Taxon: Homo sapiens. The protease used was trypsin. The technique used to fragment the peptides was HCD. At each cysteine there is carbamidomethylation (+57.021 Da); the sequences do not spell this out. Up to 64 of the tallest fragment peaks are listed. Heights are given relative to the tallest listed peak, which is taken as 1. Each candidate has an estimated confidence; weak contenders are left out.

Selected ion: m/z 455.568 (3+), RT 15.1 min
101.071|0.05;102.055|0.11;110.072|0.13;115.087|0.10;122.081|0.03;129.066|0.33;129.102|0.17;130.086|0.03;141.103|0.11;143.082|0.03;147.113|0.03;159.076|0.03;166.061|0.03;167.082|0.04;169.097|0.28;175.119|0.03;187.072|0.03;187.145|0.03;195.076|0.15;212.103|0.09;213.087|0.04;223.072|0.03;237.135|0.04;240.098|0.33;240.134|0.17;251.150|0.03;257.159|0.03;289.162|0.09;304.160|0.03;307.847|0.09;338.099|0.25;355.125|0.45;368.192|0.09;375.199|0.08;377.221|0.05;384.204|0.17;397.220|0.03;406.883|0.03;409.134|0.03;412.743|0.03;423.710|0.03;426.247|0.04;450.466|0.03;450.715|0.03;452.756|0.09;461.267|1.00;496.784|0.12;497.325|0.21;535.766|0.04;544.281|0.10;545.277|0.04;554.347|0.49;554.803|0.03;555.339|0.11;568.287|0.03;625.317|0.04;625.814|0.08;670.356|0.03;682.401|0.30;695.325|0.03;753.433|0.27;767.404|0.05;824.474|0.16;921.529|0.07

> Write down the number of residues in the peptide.
Residue count: 13.

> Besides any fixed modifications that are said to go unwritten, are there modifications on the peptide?
No modification to report.

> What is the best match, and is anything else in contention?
{"EQDAPAAQGPPRK": 0.99}

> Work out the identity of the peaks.
y1 at 147.113, y4 at 497.325, y5 at 554.347, y6 at 682.401, y7 at 753.433, y7²⁺ at 377.221, y8 at 824.474, y8²⁺ at 412.743, y9 at 921.529, y9²⁺ at 461.267, y10²⁺ at 496.784, y1-H2O at 129.102, y1-NH3 at 130.086, y9-NH3²⁺ at 452.756, b2-H2O at 240.098, b3-H2O at 355.125, a1 at 102.055, int(AA-CO) at 115.087, int(AP-CO) at 141.103, int(AA) at 143.082, int(DA-CO) at 159.076, int(AP) at 169.097, int(DA) at 187.072, int(APA) at 240.134, int(PAAQ) at 368.192, immonium Q at 101.071

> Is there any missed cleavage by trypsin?
missed=1; after R12.

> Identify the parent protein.
Zinc finger protein 516 (ZNF516, Q92618), residues 467 to 479.